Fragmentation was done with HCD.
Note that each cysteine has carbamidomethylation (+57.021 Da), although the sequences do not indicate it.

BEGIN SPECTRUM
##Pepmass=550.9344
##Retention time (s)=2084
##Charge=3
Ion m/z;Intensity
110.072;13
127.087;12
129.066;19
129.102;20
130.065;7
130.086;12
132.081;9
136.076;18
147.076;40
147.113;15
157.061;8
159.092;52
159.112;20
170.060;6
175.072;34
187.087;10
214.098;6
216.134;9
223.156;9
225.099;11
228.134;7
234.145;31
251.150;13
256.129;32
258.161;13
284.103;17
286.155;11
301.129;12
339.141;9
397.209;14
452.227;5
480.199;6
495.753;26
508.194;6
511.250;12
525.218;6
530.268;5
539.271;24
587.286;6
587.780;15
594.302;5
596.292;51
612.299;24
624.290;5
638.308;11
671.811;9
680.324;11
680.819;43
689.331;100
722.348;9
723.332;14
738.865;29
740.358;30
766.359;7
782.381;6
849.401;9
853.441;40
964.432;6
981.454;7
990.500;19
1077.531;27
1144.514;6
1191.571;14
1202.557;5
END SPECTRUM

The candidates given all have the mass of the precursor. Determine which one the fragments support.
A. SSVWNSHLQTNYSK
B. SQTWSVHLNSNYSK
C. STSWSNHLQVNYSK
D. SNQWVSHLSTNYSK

SSVWNSHLQTNYSK, listed as A.

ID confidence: very strong
Identified fragments:
ion	m/z
y11^2+	689.33
W immonium	159.09
y10^2+	596.29
y11-NH3^2+	680.82
y7	853.44
a2	147.08
b2	175.07
y4^2+	256.13
y2	234.15
y6	740.36
y12^2+	738.87
y9	1077.53
y8^2+	495.75
y5	612.30
y9^2+	539.27
y1-H2O	129.10
y8	990.50
Y immonium	136.08
y10-NH3^2+	587.78
y1	147.11
y6-NH3	723.33
y3	397.21
y10	1191.57
H immonium	110.07
internal-HL	251.15
internal-VW-CO	258.16
y4	511.25
internal-WN	301.13
y1-NH3	130.09
internal-VW	286.16
y11-H2O^2+	680.32
internal-SH	225.10
internal-HL-CO	223.16
y6-H2O	722.35
internal-NSH	339.14
y2-H2O	216.13
b2-H2O	157.06
y10-H2O^2+	587.29
internal-WNSH	525.22
y13^2+	782.38
y9-H2O^2+	530.27
internal-NSHL	452.23